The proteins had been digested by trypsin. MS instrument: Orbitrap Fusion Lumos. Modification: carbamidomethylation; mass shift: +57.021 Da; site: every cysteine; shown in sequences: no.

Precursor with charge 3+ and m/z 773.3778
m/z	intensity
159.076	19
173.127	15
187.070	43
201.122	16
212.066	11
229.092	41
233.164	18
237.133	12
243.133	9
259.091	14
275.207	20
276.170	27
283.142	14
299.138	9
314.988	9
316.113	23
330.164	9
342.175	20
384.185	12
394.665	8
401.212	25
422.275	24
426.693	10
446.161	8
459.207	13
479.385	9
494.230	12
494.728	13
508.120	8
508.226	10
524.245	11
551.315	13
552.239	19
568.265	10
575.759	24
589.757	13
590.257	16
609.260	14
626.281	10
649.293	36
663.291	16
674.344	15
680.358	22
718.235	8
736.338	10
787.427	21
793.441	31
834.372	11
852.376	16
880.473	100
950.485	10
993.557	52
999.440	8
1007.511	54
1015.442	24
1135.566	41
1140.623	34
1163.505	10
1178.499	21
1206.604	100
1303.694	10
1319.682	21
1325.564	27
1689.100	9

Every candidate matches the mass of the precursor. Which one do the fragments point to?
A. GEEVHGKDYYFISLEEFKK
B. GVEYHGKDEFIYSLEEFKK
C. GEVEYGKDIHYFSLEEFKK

Answer: A
Matched b and y ion counts: 21 for A, 9 for B and 7 for C.

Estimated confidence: 0.99
Explained peaks:
880.473,y7
993.557,y8
187.070,b2
1140.623,y9
793.441,y6
1325.564,b11
276.170,int(FK)
422.275,y3
1015.442,b9
316.113,b3
680.358,y5
1178.499,b10
275.207,y2
159.076,a2
552.239,b5
201.122,int(IS)
590.257,b10^2+ isotope
663.291,b11^2+
852.376,b8
173.127,int(IS-28)
609.260,b6
259.091,int(EE)
551.315,y4
589.757,b10^2+
459.207,int(SLEE)
237.133,int(VH)
524.245,a5
834.372,b8-18
508.226,b9^2+
1303.694,y10
426.693,b8^2+
330.164,int(SLE)
243.133,int(LE)